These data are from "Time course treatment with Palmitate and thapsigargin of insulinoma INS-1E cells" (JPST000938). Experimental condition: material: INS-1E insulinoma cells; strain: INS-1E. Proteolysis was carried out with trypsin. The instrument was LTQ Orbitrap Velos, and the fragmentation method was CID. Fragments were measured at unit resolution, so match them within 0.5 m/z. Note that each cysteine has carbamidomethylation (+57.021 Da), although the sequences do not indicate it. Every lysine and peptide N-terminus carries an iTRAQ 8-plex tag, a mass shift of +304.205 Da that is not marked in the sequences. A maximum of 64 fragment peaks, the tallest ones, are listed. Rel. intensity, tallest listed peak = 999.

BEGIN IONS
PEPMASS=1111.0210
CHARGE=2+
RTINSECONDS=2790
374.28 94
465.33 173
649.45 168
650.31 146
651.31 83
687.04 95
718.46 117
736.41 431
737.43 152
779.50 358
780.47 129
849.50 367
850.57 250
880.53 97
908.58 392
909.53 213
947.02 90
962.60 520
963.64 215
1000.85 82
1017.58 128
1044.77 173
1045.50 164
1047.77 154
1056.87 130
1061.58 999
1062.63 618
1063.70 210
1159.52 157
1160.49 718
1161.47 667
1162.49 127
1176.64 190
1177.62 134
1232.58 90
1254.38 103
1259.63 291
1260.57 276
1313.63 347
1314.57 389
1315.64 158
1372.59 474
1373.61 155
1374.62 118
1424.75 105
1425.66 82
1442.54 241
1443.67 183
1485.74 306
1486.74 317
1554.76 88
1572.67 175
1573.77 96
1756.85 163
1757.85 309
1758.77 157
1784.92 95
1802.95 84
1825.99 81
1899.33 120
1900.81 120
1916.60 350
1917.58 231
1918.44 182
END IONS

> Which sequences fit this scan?
CGQEEHDVLLSTEEDR
Confidence: near certain
Other possibilities: none

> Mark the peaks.
| m/z | ion |
|---|---|
| 649.45 | y5 |
| 736.41 | y6 +S |
| 849.50 | y7 +L |
| 962.60 | y8 +L |
| 1061.58 | y9 +V |
| 1176.64 | y10 +D |
| 1313.63 | y11 +H |
| 1442.54 | y12 +E |
| 1756.85 | y15 +GQE |
| 465.33 | b1 +C |
| 779.50 | b4 +GQE |
| 908.58 | b5 +E |
| 1045.50 | b6 +H |
| 1160.49 | b7 +D |
| 1259.63 | b8 +V |
| 1372.59 | b9 +L |
| 687.04 | b9++ |
| 1485.74 | b10 +L |
| 1572.67 | b11 +S |
| 1802.95 | b13 +TE |
| 718.46 | y6-H2O |
| 1159.52 | y10-NH3 |
| 1424.75 | y12-H2O |
| 1784.92 | b13-H2O |
| 880.53 | a5 |
| 1017.58 | a6 |
| 1554.76 | b11-H2O or y13-NH3 |
| 737.43 | y6 M+1 |
| 780.47 | b4 M+1 |
| 850.57 | y7 M+1 |
| 909.53 | b5 M+1 |
| 963.64 | y8 M+1 |
| 1062.63 | y9 M+1 |
| 1177.62 | y10 M+1 |
| 1260.57 | b8 M+1 |
| 1373.61 | b9 M+1 |
| 1425.66 | y12-H2O M+1 |
| 1443.67 | y12 M+1 |
| 1486.74 | b10 M+1 |
| 1573.77 | b11 M+1 |

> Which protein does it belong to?
Testin (Tes, Q2LAP6, Rattus norvegicus), residues 46 to 61 (not unique: other genes encoding it, 1).

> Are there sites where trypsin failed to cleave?
Zero missed sites.

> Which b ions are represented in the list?
b1, b4, b5, b6, b7, b8, b9, b10, b11 and b13.